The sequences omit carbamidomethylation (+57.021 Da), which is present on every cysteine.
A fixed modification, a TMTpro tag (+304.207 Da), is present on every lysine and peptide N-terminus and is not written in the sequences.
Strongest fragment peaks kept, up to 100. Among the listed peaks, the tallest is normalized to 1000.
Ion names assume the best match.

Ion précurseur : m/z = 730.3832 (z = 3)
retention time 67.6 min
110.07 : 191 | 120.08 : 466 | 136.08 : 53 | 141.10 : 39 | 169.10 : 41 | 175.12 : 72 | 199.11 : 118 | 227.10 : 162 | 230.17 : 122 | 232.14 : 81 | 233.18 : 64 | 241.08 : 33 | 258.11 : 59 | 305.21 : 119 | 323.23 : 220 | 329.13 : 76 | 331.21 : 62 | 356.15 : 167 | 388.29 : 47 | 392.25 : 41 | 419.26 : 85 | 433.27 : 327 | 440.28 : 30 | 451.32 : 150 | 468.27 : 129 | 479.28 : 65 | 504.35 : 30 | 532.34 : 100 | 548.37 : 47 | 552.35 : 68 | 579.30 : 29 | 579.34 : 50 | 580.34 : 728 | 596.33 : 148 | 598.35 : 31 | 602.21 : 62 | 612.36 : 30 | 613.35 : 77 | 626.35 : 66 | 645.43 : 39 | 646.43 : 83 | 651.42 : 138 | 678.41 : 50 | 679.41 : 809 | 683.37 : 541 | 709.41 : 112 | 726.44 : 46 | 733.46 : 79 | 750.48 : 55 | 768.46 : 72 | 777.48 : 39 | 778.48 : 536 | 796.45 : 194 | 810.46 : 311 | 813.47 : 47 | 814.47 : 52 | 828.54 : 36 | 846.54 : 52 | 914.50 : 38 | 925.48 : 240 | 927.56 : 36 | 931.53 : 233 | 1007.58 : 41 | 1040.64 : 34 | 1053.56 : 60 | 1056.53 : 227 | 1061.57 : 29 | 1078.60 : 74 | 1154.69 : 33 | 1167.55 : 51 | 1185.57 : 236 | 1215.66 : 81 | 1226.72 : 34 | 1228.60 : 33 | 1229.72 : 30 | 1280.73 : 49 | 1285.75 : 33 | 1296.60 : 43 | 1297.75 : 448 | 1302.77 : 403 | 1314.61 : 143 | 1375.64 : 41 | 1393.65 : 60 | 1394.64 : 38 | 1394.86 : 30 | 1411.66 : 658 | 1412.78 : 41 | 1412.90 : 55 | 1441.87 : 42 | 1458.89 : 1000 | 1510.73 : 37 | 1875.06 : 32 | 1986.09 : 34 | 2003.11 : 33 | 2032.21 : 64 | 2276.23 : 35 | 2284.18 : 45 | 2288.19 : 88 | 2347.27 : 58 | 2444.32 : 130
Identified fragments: 175.12 (y1 +R), 232.14 (y2 +G), 331.21 (y3 +V), 468.27 (y4 +H), 596.33 (y5 +Q), 709.41 (y6 +I), 810.46 (y7 +T), 925.48 (y8 +D), 1056.53 (y9 +M), 1185.57 (y10 +E), 1314.61 (y11 +E), 1411.66 (y12 +P), 1510.73 (y13 +V), 433.27 (b1 +Q), 580.34 (b2 +F), 679.41 (b3 +V), 778.48 (b4 +V), 579.30 (y5-NH3), 1167.55 (y10-H2O), 1296.60 (y11-H2O), 1393.65 (y12-H2O), 1394.64 (y12-NH3), 552.35 (a2), 651.42 (a3), 750.48 (a4), 199.11 (int(PE-CO)), 227.10 (int(PE)), 356.15 (int(PEE)), 602.21 (int(PEEMD)), 110.07 (Imm-H), 120.08 (Imm-F), 305.21 (whole tag)
Best hit: QFVVPEEMDTIQHVGR
Estimated probability: 99%
Molecular formula: C90[13C]7H154N24[15N]2O29S | Calculated mass: 2188.1271 Da | Precursor mass error: +0.3 ppm | Matched intensity: 51% | Bond coverage: 15 of 15 | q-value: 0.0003

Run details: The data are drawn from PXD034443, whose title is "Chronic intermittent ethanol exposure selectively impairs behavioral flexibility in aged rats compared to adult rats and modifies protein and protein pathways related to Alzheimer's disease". Sample origin: Rattus norvegicus. Conditions of this sample: material: hippocampus; time: young adult (8 weeks old at start); tmt mix: ethanol gavage and water gavage rats; fraction: 20. Digestion enzyme: trypsin. Data acquired on Q Exactive HF.